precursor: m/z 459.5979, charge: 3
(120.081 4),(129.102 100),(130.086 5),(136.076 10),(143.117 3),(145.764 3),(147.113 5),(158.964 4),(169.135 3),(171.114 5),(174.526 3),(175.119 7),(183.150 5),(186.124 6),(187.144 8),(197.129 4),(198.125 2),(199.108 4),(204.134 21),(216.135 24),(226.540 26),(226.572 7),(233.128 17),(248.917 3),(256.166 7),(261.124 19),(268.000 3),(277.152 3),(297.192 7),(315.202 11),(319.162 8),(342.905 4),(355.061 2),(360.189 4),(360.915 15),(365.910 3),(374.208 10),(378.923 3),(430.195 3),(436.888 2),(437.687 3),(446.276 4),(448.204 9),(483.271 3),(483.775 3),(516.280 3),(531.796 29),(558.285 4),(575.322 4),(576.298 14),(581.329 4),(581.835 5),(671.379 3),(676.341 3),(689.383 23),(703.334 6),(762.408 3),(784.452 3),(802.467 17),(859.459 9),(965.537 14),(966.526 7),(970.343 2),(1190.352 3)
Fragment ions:
147.11 → y1
204.13 → y2
319.16 → y3
448.20 → y4
576.30 → y5
689.38 → y6
802.47 → y7
965.54 → y8
483.27 → y8^2
531.80 → y9^2
581.33 → y10^2
216.14 → b2
315.20 → b3
575.32 → b5
129.10 → y1-H2O
130.09 → y1-NH3
186.12 → y2-H2O
430.20 → y4-H2O
198.13 → b2-H2O
199.11 → b2-NH3
297.19 → b3-H2O
558.29 → b5-NH3
671.38 → b6-NH3
784.45 → b7-NH3
169.14 → VP-CO internal
197.13 → VP internal
233.13 → PY-CO internal
261.12 → PY internal
277.15 → YI internal
374.21 → PYI internal
136.08 → imm(Y)
483.78 → y8^2 iso1
Proposed peptide: SKVPYILKEDGK (confident, 99%)
PTMs: none
Formula: C63H105N15O19
Calculated monoisotopic mass: 1375.7711 Da
Error: +0.5 ppm
Explained intensity: 70%
Neutral mass: 1375.772 Da

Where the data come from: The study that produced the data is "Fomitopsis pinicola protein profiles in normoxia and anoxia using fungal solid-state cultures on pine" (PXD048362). The biological material was derived from Fomitopsis pinicola. Digestion: trypsin. Tandem mass spectra were obtained on Orbitrap Exploris 480.